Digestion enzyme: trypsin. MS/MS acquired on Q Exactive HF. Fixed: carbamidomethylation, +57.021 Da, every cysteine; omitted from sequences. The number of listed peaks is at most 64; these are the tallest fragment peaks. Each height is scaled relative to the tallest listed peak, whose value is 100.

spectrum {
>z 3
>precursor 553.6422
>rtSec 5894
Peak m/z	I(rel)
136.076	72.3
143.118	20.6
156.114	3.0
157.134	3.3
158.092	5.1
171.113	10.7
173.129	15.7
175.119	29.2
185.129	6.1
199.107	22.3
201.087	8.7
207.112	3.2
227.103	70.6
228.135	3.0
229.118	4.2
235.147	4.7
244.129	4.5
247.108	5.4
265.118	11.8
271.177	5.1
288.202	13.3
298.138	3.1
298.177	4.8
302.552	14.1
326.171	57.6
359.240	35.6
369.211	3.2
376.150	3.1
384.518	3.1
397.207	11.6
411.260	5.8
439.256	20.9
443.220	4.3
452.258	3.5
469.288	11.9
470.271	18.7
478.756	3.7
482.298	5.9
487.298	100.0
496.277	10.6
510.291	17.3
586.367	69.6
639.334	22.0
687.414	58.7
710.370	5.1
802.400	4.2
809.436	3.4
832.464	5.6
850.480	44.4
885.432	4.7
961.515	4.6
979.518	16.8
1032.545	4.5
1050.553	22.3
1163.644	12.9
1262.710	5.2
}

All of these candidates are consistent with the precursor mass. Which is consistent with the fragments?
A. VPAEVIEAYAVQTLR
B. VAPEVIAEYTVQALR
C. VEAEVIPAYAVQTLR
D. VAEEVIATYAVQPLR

It is B, VAPEVIAEYTVQALR.

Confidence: very high
Assigned peaks: y1 at 175.119 | y2 at 288.202 | y3 at 359.240 | y4 at 487.298 | y5 at 586.367 | y6 at 687.414 | y7 at 850.480 | y8 at 979.518 | y9 at 1050.553 | y10 at 1163.644 | y11 at 1262.710 | b2 at 171.113 | b4 at 397.207 | b5 at 496.277 | b8 at 809.436 | y1-NH3 at 158.092 | y2-NH3 at 271.177 | y4-H2O at 469.288 | y4-NH3 at 470.271 | y7-H2O at 832.464 | y8-H2O at 961.515 | y9-H2O at 1032.545 | a2 at 143.118 | a4 at 369.211 | internal IA-CO at 157.134 | internal IA at 185.129 | internal PE-CO at 199.107 | internal AE at 201.087 | internal PE at 227.103 | internal VQ at 228.135 | internal EV at 229.118 | internal YT-H2O at 247.108 | internal YT at 265.118 | internal APE at 298.138 | internal PEV at 326.171 | internal PEVI at 439.256 | internal PEVIA at 510.291 | internal PEVIAE at 639.334 | imm(Y) at 136.076